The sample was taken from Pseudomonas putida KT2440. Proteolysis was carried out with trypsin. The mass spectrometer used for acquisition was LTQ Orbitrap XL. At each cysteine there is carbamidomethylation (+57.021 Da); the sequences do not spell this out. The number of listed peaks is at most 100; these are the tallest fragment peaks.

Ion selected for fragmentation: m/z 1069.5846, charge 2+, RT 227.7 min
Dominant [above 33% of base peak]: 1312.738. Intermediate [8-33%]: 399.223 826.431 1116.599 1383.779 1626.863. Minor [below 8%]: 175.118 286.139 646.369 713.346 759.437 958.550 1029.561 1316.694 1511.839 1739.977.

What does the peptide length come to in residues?
Residue count: 21.

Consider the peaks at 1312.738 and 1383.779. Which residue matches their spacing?
Delta = 71.041; match: alanine (A) (residue mass 71.037).

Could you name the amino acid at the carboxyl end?
Arginine (R).

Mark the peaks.
y1 = 175.12, y6 = 646.37, y9 = 958.55, y13 = 1312.74, y14 = 1383.78, y15 = 1511.84, y16 = 1626.86, b4 = 399.22, b8 = 826.43, int. GVE = 286.14

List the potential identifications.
{"LGVEIDQAPVSAAQLGGMLLR": "fairly confident, 90%"}

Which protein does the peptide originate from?
Aspartyl/glutamyl-tRNA(Asn/Gln) amidotransferase subunit B (gatB, Q88PC0), residues 358 to 378.

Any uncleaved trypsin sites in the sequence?
Missed sites: 0.

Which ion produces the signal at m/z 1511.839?
mz=1511.839; ion=y15; description=the last 15 residues (QAPVSAAQLGGMLLR), charge 1+